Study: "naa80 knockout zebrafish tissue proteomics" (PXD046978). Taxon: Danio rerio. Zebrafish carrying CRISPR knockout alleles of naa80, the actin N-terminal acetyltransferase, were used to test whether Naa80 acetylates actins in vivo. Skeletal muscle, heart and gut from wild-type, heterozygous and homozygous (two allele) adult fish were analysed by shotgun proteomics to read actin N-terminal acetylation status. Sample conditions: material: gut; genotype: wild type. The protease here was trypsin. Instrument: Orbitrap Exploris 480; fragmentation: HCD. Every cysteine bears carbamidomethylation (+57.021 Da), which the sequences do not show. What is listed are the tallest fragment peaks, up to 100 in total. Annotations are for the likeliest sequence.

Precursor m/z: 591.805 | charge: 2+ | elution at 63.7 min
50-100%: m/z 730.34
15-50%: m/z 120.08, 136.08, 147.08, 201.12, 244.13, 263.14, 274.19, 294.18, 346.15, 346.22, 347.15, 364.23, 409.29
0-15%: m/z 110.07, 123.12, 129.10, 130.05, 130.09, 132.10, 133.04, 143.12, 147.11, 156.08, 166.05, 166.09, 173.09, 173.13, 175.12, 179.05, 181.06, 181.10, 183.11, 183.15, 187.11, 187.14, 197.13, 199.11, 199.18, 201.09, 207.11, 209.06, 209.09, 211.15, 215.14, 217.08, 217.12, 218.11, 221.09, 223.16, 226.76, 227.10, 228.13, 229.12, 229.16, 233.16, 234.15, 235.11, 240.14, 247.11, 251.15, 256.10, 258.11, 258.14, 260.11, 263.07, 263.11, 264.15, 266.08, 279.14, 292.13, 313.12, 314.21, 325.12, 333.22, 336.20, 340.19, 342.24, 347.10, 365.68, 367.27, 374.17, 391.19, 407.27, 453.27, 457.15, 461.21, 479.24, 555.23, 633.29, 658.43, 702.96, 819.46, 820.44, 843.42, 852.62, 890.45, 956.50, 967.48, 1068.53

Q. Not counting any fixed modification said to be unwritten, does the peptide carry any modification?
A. None.

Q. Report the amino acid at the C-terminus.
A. Residue: arginine (R).

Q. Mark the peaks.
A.
730.34: y6
274.19: y2
843.42: y7
365.68: y6^2+
956.50: y8
209.09: b2-18
175.12: y1
457.15: PEDD internal
453.27: b4
227.10: b2
199.11: a2
633.29: y5
340.19: b3

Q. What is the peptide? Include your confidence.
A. EPLLPEDDVR [99%]

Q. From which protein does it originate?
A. Cadherin-1 (cdh1, Q90Z37), residues 723 to 732.

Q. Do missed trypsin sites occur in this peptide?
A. Missed sites: 0.